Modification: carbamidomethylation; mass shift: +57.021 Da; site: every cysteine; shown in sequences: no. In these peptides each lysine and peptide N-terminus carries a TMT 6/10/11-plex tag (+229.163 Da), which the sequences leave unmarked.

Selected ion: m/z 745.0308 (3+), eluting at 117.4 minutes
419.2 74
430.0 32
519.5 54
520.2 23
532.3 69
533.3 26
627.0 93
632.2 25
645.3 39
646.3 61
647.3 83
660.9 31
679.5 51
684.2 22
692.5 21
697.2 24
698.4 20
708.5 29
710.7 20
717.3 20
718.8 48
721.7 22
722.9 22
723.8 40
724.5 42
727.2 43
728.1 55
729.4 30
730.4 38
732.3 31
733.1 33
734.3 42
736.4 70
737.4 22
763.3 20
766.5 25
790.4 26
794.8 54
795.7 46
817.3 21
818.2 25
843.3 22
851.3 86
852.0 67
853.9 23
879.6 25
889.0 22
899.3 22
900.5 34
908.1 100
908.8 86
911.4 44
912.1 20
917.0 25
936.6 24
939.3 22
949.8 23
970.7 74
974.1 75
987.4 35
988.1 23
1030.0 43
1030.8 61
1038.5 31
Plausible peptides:
- VTPEEEEEDEDGIIMIR: probable, 90%
Modifications: only the fixed ones
Formula: C91[13C]4H154N21[15N]O37S
Theoretical neutral mass: 2232.0670 Da
Error: +1.6 ppm
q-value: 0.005
Source protein: Sodium/hydrogen exchanger 1 (Slc9a1, Q61165)
Protein positions: 754-770
Stretches of unproven order: V1-P3, E4-E10, M15-I16
Assignments:
419.2,y3
532.3,y4
533.3,y4 isotope
645.3,y5
766.5,b11 2+
794.8,b12 2+
817.3,y7
851.3,b13 2+
853.9,y14 2+
908.1,b14 2+
1030.0,b16 2+

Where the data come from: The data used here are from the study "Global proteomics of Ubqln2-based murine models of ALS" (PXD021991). Species in the dataset: Homo sapiens and Mus musculus. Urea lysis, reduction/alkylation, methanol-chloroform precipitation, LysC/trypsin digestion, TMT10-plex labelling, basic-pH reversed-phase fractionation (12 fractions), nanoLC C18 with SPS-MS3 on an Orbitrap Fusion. Sample conditions: material: hippocampus; tmt channels: Ubqln2 knockout and wild type littermates mixed; method: TMT10-plex SPS-MS3, Orbitrap Fusion; fraction: 4. Proteins were cut into peptides with trypsin. Dissociation method: CID. MS2 resolution: low (0.5 m/z tolerance).